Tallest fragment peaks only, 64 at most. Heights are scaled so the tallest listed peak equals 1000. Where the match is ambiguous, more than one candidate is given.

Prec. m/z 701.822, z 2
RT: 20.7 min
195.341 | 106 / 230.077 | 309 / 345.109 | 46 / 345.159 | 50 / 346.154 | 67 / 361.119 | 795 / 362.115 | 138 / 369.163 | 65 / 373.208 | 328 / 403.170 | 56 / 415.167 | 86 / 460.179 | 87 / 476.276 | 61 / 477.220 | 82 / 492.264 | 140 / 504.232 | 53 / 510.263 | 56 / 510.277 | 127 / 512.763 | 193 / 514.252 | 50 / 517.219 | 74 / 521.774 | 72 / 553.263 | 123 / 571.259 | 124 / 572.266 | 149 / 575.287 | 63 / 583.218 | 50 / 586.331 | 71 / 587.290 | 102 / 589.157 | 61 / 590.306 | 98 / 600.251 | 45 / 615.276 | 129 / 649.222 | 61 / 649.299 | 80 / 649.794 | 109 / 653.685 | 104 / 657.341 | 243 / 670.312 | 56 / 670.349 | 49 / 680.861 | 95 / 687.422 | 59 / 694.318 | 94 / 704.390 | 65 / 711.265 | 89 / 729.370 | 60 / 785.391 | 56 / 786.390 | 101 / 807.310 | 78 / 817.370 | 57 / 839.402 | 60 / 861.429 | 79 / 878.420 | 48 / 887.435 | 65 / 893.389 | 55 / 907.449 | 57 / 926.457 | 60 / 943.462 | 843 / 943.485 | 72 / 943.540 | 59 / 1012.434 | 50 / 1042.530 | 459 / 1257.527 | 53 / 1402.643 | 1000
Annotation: 373.208 is y3 +PEK | 510.263 is y4 +H | 657.341 is y5 +F | 785.391 is y6 +Q | 943.462 is y8 +GT | 1042.530 is y9 +V | 521.774 is y9^2 | 587.290 is y10^2 +M | 230.077 is b2 +DN | 361.119 is b3 +M | 460.179 is b4 +V | 893.389 is b8 | 492.264 is y4-H2O | 512.763 is y9-H2O^2 | 600.251 is b6-H2O | 1012.434 is b9-H2O | 1402.643 is p | 345.159 is internal NMV
Peptide candidates:
* DNMVGTQFHPEK | 99%
PTMs: none
Chemical formula: C60H91N17O20S
Explained intensity: 58%
Protein's organism: Brucella abortus
Neutral mass: 1401.629 Da

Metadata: Species sampled: Brucella abortus. Recorded for this sample: material: cell lysate; extract: Strep-tag affinity pull-down of MpcA (MagStrep XT beads). The enzyme used for digestion was trypsin. The mass spectrometer used for acquisition was timsTOF Pro.